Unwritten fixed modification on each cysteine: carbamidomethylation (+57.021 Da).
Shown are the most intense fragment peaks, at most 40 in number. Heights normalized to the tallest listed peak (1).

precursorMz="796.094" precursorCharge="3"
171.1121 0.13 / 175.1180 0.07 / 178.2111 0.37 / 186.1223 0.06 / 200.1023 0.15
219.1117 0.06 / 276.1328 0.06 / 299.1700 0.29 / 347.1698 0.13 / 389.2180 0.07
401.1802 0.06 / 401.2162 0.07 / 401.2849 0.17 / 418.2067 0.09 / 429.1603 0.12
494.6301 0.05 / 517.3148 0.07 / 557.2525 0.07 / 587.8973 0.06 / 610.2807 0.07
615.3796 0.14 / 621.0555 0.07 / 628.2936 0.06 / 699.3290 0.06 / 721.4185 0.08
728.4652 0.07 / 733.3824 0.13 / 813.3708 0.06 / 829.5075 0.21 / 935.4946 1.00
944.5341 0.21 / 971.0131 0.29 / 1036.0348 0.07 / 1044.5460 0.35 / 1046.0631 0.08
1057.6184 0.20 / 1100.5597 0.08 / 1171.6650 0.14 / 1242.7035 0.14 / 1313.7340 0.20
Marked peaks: b2 171.1121 | y1 175.1180 | internal-AQ 200.1023 | internal-FA 219.1117 | internal-QF 276.1328 | b3 299.1700 | internal-AQF 347.1698 | y3 401.2849 | internal-AQFA 418.2067 | internal-PSED 429.1603 | internal-PSEDK 557.2525 | y5 615.3796 | internal-PSEDKA 628.2936 | y13++ 721.4185 | y6 728.4652 | b8-NH3 813.3708 | y7 829.5075 | y17++ 935.4946 | y8 944.5341 | y18++ 971.0131 | y19-NH3++ 1036.0348 | y19++ 1044.5460 | y9 1057.6184 | y10 1171.6650 | y11 1242.7035 | y12 1313.7340
Match: VAQFAPSEDKAANLDTIVDLLR (prob. 0.99)
PTMs: none
Molecular formula: C105H172N28O35
Theoretical neutral mass: 2385.2540 Da
Share of listed intensity explained: 78%
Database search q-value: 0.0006
Species: Mycolicibacterium smegmatis
Neutral mass: 2385.260 Da
Cleavage: one end was not made by the enzyme
Residues whose order the peaks leave open: V1-A2, P6-D9, V18-D19

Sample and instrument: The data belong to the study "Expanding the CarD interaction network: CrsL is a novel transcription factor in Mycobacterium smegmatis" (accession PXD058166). The sample material stems from Mycolicibacterium smegmatis. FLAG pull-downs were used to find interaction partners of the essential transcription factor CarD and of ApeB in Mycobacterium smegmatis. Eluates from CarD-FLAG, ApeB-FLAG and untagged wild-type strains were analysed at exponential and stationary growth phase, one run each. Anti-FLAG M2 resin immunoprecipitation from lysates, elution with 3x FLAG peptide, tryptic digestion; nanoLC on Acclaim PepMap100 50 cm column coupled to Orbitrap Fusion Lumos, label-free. The sample: material: cells; genotype: wild type (untagged); time: stationary phase (24 h); medium: Middlebrook 7H9 with 0.2% glycerol and 0.05% Tween 80; extract: anti-FLAG immunoprecipitation eluate. Digestion: trypsin. MS instrument: Orbitrap Fusion Lumos | fragmentation: HCD.